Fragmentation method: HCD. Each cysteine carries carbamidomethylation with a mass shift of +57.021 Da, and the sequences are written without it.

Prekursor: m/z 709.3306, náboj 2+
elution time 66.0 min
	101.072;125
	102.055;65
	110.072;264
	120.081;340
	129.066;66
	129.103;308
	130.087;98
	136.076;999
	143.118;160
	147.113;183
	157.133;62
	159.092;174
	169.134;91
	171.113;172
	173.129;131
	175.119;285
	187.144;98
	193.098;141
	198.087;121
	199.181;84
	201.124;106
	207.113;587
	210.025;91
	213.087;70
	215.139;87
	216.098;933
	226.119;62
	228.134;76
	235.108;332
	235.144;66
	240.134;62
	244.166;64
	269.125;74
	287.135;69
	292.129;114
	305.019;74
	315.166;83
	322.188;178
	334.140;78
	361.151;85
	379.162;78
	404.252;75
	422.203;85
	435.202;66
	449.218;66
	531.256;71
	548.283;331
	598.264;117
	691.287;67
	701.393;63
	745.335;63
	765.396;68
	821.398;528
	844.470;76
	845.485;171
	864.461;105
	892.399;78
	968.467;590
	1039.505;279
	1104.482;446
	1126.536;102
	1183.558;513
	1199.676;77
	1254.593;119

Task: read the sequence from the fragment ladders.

The precursor has m/z 709.3306 and charge 2+, which gives a neutral mass of 1416.647 Da.

The y-ion series, read from the C-terminus, with a start of 19.018 (water plus a proton):
y1 175.119: +156.101 = R
y2 322.188: +147.069 = F
y4 548.283: +226.095 = possibly E + P
y6 821.398: +273.115 = possibly C(+57.02) + L/I, or S + W
y7 968.467: +147.069 = F
y8 1039.505: +71.038 = A
y9 1126.536: +87.031 = S
y10 1183.558: +57.022 = G
y11 1254.593: +71.035 = A
Delta mass, final y ion to intact peptide (MH+): 163.06 = Y

b ladder as read from the N-terminus, with a proton (1.007) as the base:
b2 235.108: +234.101 = possibly A + Y, or F + S, or H + P
b3 292.129: +57.021 = G
b4 379.162: +87.033 = S

That gives YAGSAF<gap 273.115><gap 226.095>FR; these steps do not settle the rest.

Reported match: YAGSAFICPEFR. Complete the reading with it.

IC[Carbamidomethyl] accounts for the 273.115 gap (calc. 273.115).
PE accounts for the 226.095 gap (calc. 226.095).
Peptide mass: 1416.650 Da (calculated).

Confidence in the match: 99%
Fragment matches:
ion	m/z
immonium Y	136.08
internal AGS	216.10
y7	968.47
a2	207.11
y6	821.40
y10	1183.56
immonium F	120.08
b2	235.11
y4	548.28
y1	175.12
y8	1039.51
y2	322.19
internal AG-CO	101.07
internal AGS-H2O	198.09
y11	1254.59
b3	292.13
y9	1126.54
b4-H2O	361.15
b4	379.16
y4-NH3	531.26
internal AGSA	287.14
y5-NH3	691.29
internal AG	129.07
immonium E	102.06